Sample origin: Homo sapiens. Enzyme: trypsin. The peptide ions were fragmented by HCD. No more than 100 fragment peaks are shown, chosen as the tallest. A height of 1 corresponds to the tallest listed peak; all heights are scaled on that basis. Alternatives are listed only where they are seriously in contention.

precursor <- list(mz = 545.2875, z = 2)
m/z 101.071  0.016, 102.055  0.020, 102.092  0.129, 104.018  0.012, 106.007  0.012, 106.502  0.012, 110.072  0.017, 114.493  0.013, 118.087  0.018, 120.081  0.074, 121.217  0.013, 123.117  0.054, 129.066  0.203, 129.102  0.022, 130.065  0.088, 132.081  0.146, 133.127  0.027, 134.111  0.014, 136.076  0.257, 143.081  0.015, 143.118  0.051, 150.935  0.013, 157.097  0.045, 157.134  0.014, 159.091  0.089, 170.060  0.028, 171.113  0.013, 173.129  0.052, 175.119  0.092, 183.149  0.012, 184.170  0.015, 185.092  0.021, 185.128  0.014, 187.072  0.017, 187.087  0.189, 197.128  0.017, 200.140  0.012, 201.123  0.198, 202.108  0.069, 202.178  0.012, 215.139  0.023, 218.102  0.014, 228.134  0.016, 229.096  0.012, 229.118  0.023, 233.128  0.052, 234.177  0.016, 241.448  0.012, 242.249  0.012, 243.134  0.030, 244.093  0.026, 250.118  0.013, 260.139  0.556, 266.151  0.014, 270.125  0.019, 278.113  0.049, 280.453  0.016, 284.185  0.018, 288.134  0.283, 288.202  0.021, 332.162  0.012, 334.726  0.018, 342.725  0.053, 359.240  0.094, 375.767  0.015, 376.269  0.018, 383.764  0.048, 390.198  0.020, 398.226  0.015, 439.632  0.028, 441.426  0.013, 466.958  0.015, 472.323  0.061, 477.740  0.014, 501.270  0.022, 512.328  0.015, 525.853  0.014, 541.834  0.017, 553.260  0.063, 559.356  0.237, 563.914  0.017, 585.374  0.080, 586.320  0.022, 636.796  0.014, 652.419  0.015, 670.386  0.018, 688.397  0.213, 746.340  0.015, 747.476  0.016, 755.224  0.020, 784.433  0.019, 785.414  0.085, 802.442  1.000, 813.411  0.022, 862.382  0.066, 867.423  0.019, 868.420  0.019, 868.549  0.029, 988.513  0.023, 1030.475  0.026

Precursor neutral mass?
In daltons, 1088.560, from (m/z − 1.00728) × 2.

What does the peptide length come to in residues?
9 residues.

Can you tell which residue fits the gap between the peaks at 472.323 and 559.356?
The difference is 87.033, which corresponds to serine (S), residue mass 87.032.

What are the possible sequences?
TWNQ[Deamidated]SIALR [firm]

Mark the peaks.
157.134 [internal IA-CO], 159.091 [imm(W)], 173.129 [internal SI-CO], 175.119 [y1+], 185.128 [internal IA], 201.123 [internal SI], 244.093 [internal NQ[Deamidated]], 260.139 [a2+], 270.125 [b2-H2O+], 288.134 [b2+], 288.202 [y2+], 359.240 [y3+], 472.323 [y4+], 559.356 [y5+], 670.386 [y6-H2O+], 688.397 [y6+], 784.433 [y7-H2O+], 785.414 [y7-NH3+], 802.442 [y7+], 988.513 [y8+]